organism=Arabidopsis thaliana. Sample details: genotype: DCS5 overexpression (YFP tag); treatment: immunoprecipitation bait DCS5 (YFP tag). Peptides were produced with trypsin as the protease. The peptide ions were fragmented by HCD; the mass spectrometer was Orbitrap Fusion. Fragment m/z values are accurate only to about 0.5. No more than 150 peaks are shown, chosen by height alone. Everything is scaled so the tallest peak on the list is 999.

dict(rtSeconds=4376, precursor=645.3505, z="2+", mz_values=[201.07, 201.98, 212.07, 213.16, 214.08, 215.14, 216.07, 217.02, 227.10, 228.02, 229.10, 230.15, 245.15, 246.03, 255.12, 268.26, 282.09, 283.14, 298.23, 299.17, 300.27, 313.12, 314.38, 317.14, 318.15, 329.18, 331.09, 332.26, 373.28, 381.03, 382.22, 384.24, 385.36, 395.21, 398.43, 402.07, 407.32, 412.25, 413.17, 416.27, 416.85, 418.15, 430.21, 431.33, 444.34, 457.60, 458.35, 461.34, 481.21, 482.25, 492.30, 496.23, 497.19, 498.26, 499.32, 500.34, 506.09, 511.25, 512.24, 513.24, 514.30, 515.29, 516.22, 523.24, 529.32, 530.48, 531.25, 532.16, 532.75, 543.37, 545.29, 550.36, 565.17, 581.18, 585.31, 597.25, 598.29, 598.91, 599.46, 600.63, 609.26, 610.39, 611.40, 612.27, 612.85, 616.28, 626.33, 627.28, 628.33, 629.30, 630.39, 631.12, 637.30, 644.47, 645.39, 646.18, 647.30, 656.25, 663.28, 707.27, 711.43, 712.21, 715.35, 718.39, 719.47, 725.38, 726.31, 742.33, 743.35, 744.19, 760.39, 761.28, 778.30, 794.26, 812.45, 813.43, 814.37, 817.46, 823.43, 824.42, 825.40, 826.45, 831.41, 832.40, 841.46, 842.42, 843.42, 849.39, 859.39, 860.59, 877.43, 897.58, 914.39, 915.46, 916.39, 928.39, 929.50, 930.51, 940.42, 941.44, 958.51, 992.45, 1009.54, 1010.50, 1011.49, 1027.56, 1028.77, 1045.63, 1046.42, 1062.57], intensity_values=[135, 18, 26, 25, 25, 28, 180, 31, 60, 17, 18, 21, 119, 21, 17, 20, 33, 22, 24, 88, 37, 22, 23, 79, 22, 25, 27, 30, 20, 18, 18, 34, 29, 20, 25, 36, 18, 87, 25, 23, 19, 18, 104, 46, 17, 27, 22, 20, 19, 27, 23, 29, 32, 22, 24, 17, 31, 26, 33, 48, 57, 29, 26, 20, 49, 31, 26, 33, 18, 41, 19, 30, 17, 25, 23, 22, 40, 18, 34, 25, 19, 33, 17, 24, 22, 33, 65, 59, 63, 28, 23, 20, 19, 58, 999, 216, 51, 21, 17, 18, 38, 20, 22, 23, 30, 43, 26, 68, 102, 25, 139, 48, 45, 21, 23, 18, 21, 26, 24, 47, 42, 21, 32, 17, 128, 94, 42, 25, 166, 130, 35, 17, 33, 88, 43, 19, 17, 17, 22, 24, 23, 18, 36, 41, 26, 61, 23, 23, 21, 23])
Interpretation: SQTITDNVVSIL
Confidence: 99%
Modifications: none | Elemental formula: C55H96N14O21 | Bonds covered: 8 of 11 | Precursor neutral mass: 1288.686 Da
Assigned peaks:
y2	245.15
y3	332.26
b2	216.07
b3	317.14
b4	430.21
b5	531.25
b7	760.39
b8	859.39
b9	958.51
y2-H2O	227.10
b3-H2O	299.17
b4-H2O	412.25
b5-H2O	513.24
b5-NH3	514.30
b7-H2O	742.33
b7-NH3	743.35
b9-H2O	940.42
b9-NH3	941.44
b7-NH3 iso1	744.19
b7 iso1	761.28